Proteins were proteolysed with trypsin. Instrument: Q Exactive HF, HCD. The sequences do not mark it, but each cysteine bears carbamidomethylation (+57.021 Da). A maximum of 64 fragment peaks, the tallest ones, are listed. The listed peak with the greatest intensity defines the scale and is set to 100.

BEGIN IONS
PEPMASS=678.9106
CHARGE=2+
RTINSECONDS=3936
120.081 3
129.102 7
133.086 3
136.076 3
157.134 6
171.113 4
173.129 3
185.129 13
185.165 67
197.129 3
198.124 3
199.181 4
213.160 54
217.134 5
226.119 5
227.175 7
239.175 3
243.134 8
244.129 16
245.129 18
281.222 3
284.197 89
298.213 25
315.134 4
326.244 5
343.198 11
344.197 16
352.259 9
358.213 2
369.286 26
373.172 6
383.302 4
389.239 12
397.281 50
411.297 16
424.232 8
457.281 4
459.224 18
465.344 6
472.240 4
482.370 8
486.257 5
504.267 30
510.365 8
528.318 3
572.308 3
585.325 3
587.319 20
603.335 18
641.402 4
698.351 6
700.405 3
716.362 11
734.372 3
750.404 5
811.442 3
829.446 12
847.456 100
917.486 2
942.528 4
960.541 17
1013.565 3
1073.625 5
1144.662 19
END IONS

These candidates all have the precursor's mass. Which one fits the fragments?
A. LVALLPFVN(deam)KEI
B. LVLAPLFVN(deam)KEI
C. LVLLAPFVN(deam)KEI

The answer is A. Totals of matched b and y ions: 13 for A, 9 for B and 10 for C.

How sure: 99%
Identified fragments:
- y7, 847.456
- b3, 284.197
- a2, 185.165
- b2, 213.160
- b4, 397.281
- y4, 504.267
- a4, 369.286
- ALL internal, 298.213
- PFVN(deam)K internal, 587.319
- y10, 1144.662
- y5, 603.335
- PF internal, 245.129
- PFVN(deam) internal, 459.224
- y8, 960.541
- N(deam)K internal, 244.129
- PFV internal, 344.197
- AL internal, 185.129
- y7-H2O, 829.446
- y3, 389.239
- PFVN(deam)KE internal, 716.362
- VN(deam)K internal, 343.198
- y2-H2O, 243.134
- a5, 482.370
- y7^2, 424.232
- b5, 510.365
- LL internal, 227.175
- N(deam)KE internal, 373.172
- AL-CO internal, 157.134
- y6, 750.404
- PF-CO internal, 217.134
- y9, 1073.625
- y4-H2O, 486.257
- VN(deam)KE internal, 472.240
- LL-CO internal, 199.181
- LPFV internal, 457.281
- VA internal, 171.113
- y8-H2O, 942.528
- F immonium, 120.081
- y5-H2O, 585.325
- LPF internal, 358.213